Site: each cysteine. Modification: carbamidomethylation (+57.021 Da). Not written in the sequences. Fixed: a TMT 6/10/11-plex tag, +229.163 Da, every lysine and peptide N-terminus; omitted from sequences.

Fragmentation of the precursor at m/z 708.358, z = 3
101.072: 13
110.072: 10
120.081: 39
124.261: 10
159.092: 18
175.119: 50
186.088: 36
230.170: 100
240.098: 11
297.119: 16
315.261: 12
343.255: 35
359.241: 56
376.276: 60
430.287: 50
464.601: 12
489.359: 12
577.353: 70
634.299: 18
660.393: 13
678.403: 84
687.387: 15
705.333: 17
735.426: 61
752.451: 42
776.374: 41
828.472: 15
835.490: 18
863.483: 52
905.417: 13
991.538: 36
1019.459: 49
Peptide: LSFTGQQINEAACDLAR
Conf.: 99%
Elemental formula: C87[13C]4H148N25[15N]O30S
Calculated mass: 2122.0680 Da
Intensity explained: 80%
Cleavages seen: 14 of 16
Taxon: Danio rerio
Precursor neutral mass: 2122.052 Da
Assigned peaks: 230.17 = intact tag, 678.40 = b4, 577.35 = b3, 735.43 = b5, 359.24 = y3, 863.48 = b6, 175.12 = y1, 430.29 = b2, 1019.46 = y9, 776.37 = y7, 120.08 = imm F, 186.09 = int. GQ, 991.54 = b7, 343.26 = b1, 634.30 = y5, 835.49 = a6, 705.33 = y6, 905.42 = y8, 101.07 = imm Q, 660.39 = b4-H2O, 315.26 = a1

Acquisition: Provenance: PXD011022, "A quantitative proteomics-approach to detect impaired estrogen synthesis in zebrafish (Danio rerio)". Sample from Danio rerio. The sample: material: testis; time: 21 days exposure. Digestion: trypsin. Mass spectrometer used: Q Exactive.